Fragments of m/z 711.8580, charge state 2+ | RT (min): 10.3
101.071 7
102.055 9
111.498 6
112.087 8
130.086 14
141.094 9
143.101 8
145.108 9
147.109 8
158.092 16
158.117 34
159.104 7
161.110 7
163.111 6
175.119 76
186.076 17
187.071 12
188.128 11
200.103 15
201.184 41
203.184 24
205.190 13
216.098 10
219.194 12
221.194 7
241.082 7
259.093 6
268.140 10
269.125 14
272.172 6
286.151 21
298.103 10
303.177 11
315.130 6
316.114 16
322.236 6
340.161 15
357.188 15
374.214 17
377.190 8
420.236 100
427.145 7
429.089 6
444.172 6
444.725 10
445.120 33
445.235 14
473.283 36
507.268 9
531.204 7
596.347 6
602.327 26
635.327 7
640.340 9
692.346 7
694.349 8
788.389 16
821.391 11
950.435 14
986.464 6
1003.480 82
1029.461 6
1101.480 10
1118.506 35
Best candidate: [+304.2054]-N[+0.9840]SQGEEVAQR
Probability correct: 99%
Mods: an iTRAQ 8-plex tag on the N-terminus and deamidation on N1; Monoisotopic mass: 1421.7053 Da; Precursor mass error: -2.7 ppm; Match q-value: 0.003; Residues the ladder does not order: none
Annotation: 175.119 = y1, 303.177 = y2, 374.214 = y3, 473.283 = y4, 602.327 = y5, 788.389 = y7, 1003.480 = y9, 420.236 = b1, 507.268 = b2, 635.327 = b3, 692.346 = b4, 821.391 = b5, 950.435 = b6, 158.092 = y1-NH3, 286.151 = y2-NH3, 357.188 = y3-NH3, 986.464 = y9-NH3, 187.071 = int GE, 200.103 = int AQ, 216.098 = int SQ, 241.082 = int EE-H2O, 259.093 = int EE, 298.103 = int GEE-H2O, 315.130 = int QGE, 316.114 = int GEE, 444.172 = int QGEE, 101.071 = immonium Q, 102.055 = immonium E, 112.087 = immonium R-NH3

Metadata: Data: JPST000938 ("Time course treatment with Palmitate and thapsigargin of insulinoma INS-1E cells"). The sample was sourced from Rattus rattus. Protease for the digest: trypsin. Fragment spectra were generated by HCD and measured on LTQ Orbitrap Velos.